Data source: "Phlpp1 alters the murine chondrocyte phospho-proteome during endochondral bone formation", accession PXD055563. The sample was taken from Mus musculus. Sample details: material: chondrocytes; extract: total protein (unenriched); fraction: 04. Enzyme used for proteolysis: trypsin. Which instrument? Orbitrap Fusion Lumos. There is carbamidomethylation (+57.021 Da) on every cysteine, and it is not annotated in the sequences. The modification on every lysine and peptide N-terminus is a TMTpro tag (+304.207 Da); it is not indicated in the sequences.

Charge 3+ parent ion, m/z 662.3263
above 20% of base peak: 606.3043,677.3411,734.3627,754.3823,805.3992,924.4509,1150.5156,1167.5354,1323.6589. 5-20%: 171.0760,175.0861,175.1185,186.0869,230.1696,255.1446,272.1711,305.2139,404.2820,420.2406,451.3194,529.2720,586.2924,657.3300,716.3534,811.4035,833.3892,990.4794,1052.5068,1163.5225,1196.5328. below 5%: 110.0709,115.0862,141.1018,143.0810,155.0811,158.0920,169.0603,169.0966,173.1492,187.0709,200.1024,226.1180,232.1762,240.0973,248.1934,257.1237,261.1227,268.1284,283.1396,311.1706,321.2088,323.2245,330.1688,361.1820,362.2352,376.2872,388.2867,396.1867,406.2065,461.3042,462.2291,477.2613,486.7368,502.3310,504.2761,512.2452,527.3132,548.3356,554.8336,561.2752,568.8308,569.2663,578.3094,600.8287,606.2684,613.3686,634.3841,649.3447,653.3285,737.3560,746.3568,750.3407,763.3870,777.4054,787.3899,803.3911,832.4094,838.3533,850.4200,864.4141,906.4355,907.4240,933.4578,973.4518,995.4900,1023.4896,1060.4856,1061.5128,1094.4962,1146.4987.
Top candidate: DGEAGAQGAP[+15.9949]GPAGPAGER (90%)
Modifications: oxidation on P10
Theoretical neutral mass: 1983.9571 Da
Share of listed intensity explained: 55%
Bonds covered: 16 of 18
From protein: Collagen alpha-1(I) chain (Col1a1, P11087)
Measured neutral mass: 1983.957 Da
Stretches of unproven order: P15-A16, G17-E18
Peak annotations: [(141.1018, "int PA-CO"), (143.0810, "int P[+15.9949]G-CO"), (155.0811, "int GP"), (158.0920, "y1-NH3"), (169.0603, "int GE-H2O"), (169.0966, "int PA"), (171.0760, "int P[+15.9949]G"), (175.1185, "y1"), (186.0869, "int QG"), (187.0709, "int GE"), (200.1024, "int AQ"), (226.1180, "int GPA"), (257.1237, "int GAQ"), (268.1284, "int P[+15.9949]GP"), (283.1396, "int GPAG"), (305.2139, "cleaved tag"), (361.1820, "y3"), (396.1867, "int P[+15.9949]GPAG"), (406.2065, "y9²⁺"), (420.2406, "b1"), (477.2613, "b2"), (512.2452, "y5-NH3"), (529.2720, "y5"), (569.2663, "y6-NH3"), (578.3094, "a3"), (586.2924, "y6"), (606.3043, "b3"), (649.3447, "a4"), (657.3300, "y7"), (677.3411, "b4"), (716.3534, "b5-H2O"), (734.3627, "b5"), (737.3560, "y8-NH3"), (754.3823, "y8"), (777.4054, "a6"), (787.3899, "b6-H2O"), (805.3992, "b6"), (811.4035, "y9"), (906.4355, "y10-H2O"), (907.4240, "y10-NH3"), (924.4509, "y10"), (933.4578, "b7"), (973.4518, "b8-NH3"), (990.4794, "b8"), (995.4900, "y11"), (1052.5068, "y12"), (1061.5128, "b9")]